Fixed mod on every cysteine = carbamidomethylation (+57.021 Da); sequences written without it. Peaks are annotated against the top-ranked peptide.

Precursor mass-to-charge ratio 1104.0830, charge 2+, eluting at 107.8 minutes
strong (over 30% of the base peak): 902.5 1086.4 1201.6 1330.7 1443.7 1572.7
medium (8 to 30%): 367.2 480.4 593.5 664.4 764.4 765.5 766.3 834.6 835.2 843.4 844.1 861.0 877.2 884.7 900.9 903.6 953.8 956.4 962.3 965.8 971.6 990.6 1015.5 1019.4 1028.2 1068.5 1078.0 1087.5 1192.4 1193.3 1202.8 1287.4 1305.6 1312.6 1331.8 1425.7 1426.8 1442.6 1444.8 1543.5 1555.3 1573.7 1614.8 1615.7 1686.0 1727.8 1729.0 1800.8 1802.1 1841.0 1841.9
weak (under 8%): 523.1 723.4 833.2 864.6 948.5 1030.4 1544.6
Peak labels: 367.2 y3, 480.4 y4, 593.5 y5, 664.4 y6, 765.5 y7, 902.5 y8, 1015.5 y9, 1086.4 y10, 1201.6 y11, 1330.7 y12, 1443.7 y13, 1572.7 y14, 1686.0 y15, 843.4 y15++, 1800.8 y16, 900.9 y16++, 965.8 y17++, 764.4 b6, 877.2 b7, 1192.4 b10, 1305.6 b11, 1442.6 b12, 1543.5 b13, 1614.8 b14, 1727.8 b15, 864.6 b15++, 1841.0 b16, 971.6 b17++, 1028.2 b18++, 1312.6 y12-H2O, 834.6 y15-H2O++, 1287.4 b11-H2O, 1425.7 b12-NH3 or y13-H2O, 766.3 y7 M+1, 903.6 y8 M+1, 1087.5 y10 M+1, 1193.3 b10 M+1, 1331.8 y12 M+1, 1444.8 y13 M+1, 1544.6 b13 M+1, 1573.7 y14 M+1, 1615.7 b14 M+1, 1729.0 b15 M+1, 1841.9 b16 M+1
ID: YNEDLELEDAIHTAILTLK[+6.0201]
ID confidence: 99%
Runners-up: none
Calculated mass: 2206.1465 Da
Precursor mass error: +2.3 ppm
Matched intensity: 81%
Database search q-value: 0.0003
From protein: Proteasome subunit alpha type-2 (Psma2, P49722)
Location: 178-196
Species: Mus musculus
Precursor neutral mass: 2206.151 Da
Residues the ladder does not order: Y1-N2

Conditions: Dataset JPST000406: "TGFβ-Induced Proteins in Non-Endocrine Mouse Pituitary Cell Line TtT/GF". The sample is from Mus musculus. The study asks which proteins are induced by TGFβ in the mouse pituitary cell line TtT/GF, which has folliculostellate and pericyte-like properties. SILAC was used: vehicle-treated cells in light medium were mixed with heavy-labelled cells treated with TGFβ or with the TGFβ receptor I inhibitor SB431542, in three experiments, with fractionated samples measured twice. Conditions of this sample: strain: TtT/GF; material: cultured cells; silac mix: vehicle (light) and SB431542 TGFβ receptor I inhibitor (heavy); fraction: fraction 3. Digestion protease: trypsin. Run on LTQ Orbitrap. Low-resolution MS/MS; allow 0.5 m/z on fragment masses.